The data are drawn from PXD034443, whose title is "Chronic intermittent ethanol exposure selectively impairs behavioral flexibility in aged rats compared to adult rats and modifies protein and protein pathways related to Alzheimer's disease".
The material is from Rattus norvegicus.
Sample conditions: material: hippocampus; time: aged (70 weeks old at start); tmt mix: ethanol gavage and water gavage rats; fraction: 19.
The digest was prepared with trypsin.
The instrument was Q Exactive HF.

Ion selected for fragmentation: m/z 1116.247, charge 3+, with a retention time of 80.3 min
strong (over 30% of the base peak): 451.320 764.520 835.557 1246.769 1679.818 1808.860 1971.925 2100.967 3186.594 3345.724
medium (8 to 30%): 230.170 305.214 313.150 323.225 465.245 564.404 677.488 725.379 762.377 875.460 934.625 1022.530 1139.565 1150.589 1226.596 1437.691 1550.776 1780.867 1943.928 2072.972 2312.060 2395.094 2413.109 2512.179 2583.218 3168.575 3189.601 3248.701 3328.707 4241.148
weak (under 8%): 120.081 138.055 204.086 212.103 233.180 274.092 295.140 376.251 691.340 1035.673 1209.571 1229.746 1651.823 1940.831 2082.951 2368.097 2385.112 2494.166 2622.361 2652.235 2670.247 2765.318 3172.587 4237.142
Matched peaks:
451.320	y1
564.404	y2
677.488	y3
764.520	y4
835.557	y5
934.625	y6
1035.673	y7
1246.769	y9
2622.361	y20
376.251	b1
725.379	b4
1139.565	b7
1226.596	b8
1437.691	b10
1550.776	b11
1679.818	b12
1808.860	b13
1971.925	b14
2100.967	b15
2312.060	b17
2413.109	b18
2512.179	b19
2583.218	b20
2670.247	b21
1229.746	y9-NH3
1209.571	b8-NH3
2082.951	b15-H2O
2395.094	b18-H2O
2494.166	b19-H2O
2652.235	b21-H2O
2765.318	b22-H2O
1651.823	a12
1780.867	a13
1943.928	a14
2072.972	a15
2385.112	a18
212.103	internal PN
295.140	internal PNT-H2O
313.150	internal PNT
305.214	intact tag
First choice: (tmtpro)-AAYDREESPNLEEYEPNTVASLLK(tmtpro)
Probability correct: 0.99
PTMs: a TMTpro tag on the N-terminus and a TMTpro tag on K24 | Elemental formula: C135[13C]14H234N32[15N]4O50 | Calculated monoisotopic mass: 3345.7226 Da | Explained intensity: 68% | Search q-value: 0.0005 | Order taken from the database: A2-D4, R5-E7, P9-N10, P16-N17